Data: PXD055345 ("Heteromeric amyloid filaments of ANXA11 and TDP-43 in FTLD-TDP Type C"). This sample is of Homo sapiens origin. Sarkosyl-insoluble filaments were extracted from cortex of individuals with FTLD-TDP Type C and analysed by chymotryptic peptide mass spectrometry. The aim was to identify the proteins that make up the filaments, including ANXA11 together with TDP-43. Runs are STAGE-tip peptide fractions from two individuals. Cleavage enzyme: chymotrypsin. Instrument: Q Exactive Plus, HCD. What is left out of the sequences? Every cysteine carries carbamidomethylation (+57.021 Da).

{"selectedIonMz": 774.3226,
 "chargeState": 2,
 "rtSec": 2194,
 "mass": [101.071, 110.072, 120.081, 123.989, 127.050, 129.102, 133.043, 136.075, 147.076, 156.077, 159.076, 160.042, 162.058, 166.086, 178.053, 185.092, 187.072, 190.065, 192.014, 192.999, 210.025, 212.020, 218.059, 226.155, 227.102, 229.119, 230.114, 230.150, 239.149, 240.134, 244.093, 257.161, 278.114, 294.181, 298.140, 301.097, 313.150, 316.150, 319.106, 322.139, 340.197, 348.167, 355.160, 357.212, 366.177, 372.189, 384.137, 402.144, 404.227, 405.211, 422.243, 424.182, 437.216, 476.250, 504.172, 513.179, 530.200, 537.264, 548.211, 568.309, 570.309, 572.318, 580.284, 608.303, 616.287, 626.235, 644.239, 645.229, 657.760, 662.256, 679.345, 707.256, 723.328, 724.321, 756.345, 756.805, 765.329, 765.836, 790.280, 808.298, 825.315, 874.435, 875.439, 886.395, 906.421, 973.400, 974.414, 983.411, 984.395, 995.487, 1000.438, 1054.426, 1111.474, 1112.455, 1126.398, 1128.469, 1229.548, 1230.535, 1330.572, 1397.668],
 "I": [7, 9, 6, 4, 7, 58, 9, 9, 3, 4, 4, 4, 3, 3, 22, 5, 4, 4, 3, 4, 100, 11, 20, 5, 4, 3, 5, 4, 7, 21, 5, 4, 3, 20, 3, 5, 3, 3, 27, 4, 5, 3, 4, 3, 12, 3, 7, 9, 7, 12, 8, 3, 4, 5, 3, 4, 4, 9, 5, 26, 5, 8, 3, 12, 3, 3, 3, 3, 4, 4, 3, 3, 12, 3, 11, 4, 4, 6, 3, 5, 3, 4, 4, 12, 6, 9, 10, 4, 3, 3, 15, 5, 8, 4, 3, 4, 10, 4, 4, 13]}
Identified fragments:
y1+	166.086
y2+	294.181
y3+	422.243
y4+	537.264
y5+	608.303
y6+	723.328
y7+	886.395
y8+	1000.438
y10+	1229.548
y11+	1330.572
b2+	218.059
b3+	319.106
b5+	548.211
b6+	662.256
b7+	825.315
b10+	1126.398
y3-H2O+	404.227
y3-NH3+	405.211
y8-NH3+	983.411
y9-NH3+	1111.474
b3-H2O+	301.097
b4-H2O+	402.144
b5-H2O+	530.200
b6-H2O+	644.239
b6-NH3+	645.229
b7-NH3+	808.298
a1+	133.043
a2+	190.065
precursor-H2O++	765.329
DQK internal	372.189
imm. Q	101.071
imm. F	120.081
imm. Y	136.075
precursor-H2O++ M+1	765.836
Sequences that fit:
#1 CGTTQNYDADQKF (prob. 0.99)
Formula: C64H94N18O25S
Monoisotopic mass: 1546.6358 Da
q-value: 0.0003
Species: Homo sapiens
Neutral mass: 1546.631 Da